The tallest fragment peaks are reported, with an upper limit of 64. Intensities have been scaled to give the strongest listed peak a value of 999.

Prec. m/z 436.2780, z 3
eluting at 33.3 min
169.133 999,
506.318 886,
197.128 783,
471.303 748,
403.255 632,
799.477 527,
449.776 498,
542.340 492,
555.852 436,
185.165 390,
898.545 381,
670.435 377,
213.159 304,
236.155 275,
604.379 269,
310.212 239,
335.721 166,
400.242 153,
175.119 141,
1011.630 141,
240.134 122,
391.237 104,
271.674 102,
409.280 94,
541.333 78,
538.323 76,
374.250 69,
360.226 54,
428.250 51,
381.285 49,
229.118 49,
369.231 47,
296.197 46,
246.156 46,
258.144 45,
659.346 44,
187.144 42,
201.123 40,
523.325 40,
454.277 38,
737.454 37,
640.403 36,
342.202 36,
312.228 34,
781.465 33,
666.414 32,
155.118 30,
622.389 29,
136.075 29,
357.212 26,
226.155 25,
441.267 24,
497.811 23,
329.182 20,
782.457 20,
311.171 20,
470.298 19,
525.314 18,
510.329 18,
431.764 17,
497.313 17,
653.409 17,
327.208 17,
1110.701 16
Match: VPVIVEKAPKAR
Match probability: 99%
Not ruled out: -
Mods: none; Theoretical neutral mass: 1305.8133 Da; Error: -0.8 ppm; Intensity explained: 95%; Bond coverage: 11 of 11; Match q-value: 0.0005; Observed mass: 1305.812 Da; Residues whose order the peaks leave open: none
Peak annotations:
mz,ion
169.133,a_2
506.318,y_9(2+)
197.128,b_2
471.303,y_4
403.255,y_11(3+)
799.477,y_7
449.776,y_8(2+)
542.340,y_5
555.852,y_10(2+)
185.165,int VI-28
898.545,y_8
670.435,y_6
213.159,int VI
236.155,y_4(2+)
604.379,y_11(2+)
310.212,int PVI
335.721,y_6(2+)
400.242,y_7(2+)
175.119,y_1
1011.630,y_9
240.134,int EK-18
391.237,y_7-18(2+)
271.674,y_5(2+)
409.280,b_4
538.323,int PVIVE
374.250,y_3
428.250,int VEKA
381.285,a_4
229.118,int VE
296.197,b_3
246.156,y_2
258.144,int EK
201.123,int VE-28
454.277,y_4-17
342.202,int IVE
312.228,int VIV
781.465,y_7-18
666.414,int PVIVEK
357.212,int VEK
226.155,int PK
441.267,y_8-17(2+)
329.182,int EKA
782.457,y_7-17
311.171,int EKA-18
470.298,int IVEK
525.314,y_5-17
497.313,y_9-18(2+)
653.409,y_6-17
327.208,y_6-17(2+)
1110.701,y_10

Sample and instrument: The study's record names Homo sapiens and Doryteuthis pealeii. The digest was prepared with trypsin. For these measurements the instrument was Orbitrap Exploris 480 and fragmentation was done by HCD.